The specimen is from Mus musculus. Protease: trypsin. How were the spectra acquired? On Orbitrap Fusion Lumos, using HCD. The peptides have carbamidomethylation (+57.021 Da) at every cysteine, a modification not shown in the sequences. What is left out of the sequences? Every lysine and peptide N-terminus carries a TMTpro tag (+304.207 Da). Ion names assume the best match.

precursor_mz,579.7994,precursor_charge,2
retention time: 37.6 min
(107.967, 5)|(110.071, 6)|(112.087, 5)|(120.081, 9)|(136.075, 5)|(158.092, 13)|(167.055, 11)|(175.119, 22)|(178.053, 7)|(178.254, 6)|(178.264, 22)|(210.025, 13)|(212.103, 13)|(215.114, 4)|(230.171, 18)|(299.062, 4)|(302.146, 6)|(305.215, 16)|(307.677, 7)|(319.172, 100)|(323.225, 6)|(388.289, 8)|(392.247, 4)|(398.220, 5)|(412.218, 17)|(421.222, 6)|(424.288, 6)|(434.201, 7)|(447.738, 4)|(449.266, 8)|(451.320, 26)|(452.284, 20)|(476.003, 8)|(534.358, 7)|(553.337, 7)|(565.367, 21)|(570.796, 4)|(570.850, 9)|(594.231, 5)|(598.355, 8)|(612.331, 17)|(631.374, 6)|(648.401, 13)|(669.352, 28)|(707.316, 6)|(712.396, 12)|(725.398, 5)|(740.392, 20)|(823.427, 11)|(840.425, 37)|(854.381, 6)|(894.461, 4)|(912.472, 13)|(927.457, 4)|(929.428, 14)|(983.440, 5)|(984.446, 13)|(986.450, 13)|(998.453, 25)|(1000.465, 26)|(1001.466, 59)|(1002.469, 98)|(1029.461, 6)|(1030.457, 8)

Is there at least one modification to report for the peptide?
No reportable modification.

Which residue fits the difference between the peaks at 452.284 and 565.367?
Taking the difference yields 113.083, in agreement with leucine or isoleucine (L/I), residue mass 113.084.

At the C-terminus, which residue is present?
Arginine, symbol R.

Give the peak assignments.
175.119 -> y1 +R | 319.172 -> y3 +SG | 434.201 -> y4 +D | 594.231 -> y5 +C | 707.316 -> y6 +L | 452.284 -> b1 +F | 565.367 -> b2 +L | 725.398 -> b3 +C | 840.425 -> b4 +D | 927.457 -> b5 +S | 158.092 -> y1-17 | 215.114 -> y2-17 | 302.146 -> y3-17 | 424.288 -> a1 | 570.796 -> precursor-18(2+) | 112.087 -> R-17 immonium | 120.081 -> F immonium | 305.215 -> tag ion

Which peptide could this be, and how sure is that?
FLCDSGR (high)
Likely also present: SGYGATALNM(ox)K/3 at m/z 579.65, with 449.266 -> b2 | 451.320 -> y1 | 598.355 -> y2 | 612.331 -> b3 | 669.352 -> b4 | 712.396 -> y3 | 740.392 -> b5 | 912.472 -> b7